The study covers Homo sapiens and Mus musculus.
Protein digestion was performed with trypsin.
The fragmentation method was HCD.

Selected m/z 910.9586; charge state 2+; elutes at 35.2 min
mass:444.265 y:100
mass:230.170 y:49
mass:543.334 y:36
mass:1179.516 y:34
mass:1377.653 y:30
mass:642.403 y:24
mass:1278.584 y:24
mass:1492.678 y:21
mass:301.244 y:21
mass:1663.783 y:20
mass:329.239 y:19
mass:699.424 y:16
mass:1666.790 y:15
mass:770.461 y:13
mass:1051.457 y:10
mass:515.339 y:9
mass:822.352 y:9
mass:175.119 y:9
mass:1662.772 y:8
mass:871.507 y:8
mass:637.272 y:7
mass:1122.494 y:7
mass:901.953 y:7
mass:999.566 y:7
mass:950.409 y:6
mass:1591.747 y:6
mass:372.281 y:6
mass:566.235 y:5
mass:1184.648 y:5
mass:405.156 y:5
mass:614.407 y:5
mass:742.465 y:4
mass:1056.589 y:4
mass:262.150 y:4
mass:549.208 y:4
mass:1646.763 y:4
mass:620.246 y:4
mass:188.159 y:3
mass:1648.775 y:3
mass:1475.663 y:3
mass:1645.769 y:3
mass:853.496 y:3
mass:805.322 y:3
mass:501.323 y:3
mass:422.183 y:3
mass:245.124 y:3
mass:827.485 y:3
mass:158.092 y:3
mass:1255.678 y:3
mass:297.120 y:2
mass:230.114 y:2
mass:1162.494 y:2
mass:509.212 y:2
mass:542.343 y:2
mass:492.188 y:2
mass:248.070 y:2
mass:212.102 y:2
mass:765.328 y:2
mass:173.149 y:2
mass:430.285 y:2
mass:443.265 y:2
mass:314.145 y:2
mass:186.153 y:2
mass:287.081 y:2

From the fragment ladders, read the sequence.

The precursor ion (m/z 910.9586, charge 2+) has a neutral mass of 1819.903 Da.

From a start of water plus a proton (19.018), the y ions read from the C-terminal end:
y1 175.119: +156.101 = R
y2 262.150: +87.031 = S
y3 422.183: +160.033 = C(+57.02)
y4 509.212: +87.029 = S
y5 566.235: +57.023 = G
y6 637.272: +71.037 = A
y7 765.328: +128.056 = Q
y8 822.352: +57.024 = G
y9 950.409: +128.057 = Q
y10 1051.457: +101.048 = T
y11 1122.494: +71.037 = A
y12 1179.516: +57.022 = G
y13 1278.584: +99.068 = V
y14 1377.653: +99.069 = V
y15 1492.678: +115.025 = D
Going from the last y ion to the whole peptide (MH+): 328.23 = V with the terminal +229.16

b series, read from the N-terminus, starting from a proton (1.007):
b1 329.239: +328.232 = V with the terminal +229.16
b2 444.265: +115.026 = D
b3 543.334: +99.069 = V
b4 642.403: +99.069 = V
b5 699.424: +57.021 = G
b6 770.461: +71.037 = A
b7 871.507: +101.046 = T
b8 999.566: +128.059 = Q
b9 1056.589: +57.023 = G
b10 1184.648: +128.059 = Q
b11 1255.678: +71.030 = A

We match the spectrum to [+229.1629]-VDVVGATQGQAGSC[+57.0215]SR, calculated mass 1819.905 Da.

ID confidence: firm, 99%
Ion assignments: b2 444.265; intact tag 230.170; b3 543.334; y12 1179.516; y14 1377.653; b4 642.403; y13 1278.584; y15 1492.678; a1 301.244; b1 329.239; b5 699.424; b6 770.461; y10 1051.457; a3 515.339; y8 822.352; y1 175.119; b7 871.507; y6 637.272; y11 1122.494; prec-H2O²⁺ 901.953; b8 999.566; y9 950.409; y5 566.235; b10 1184.648; y3-NH3 405.156; a4 614.407; a6 742.465; b9 1056.589; y2 262.150; y5-NH3 549.208; y6-NH3 620.246; y15-NH3 1475.663; b7-H2O 853.496; y8-NH3 805.322; y3 422.183; y2-NH3 245.124; y1-NH3 158.092; b11 1255.678; int(TQ) 230.114; y12-NH3 1162.494; y4 509.212; y4-NH3 492.188; int(SC[+57.0215]) 248.070; int(TQ-H2O) 212.102; y7 765.328; int(QGQ) 314.145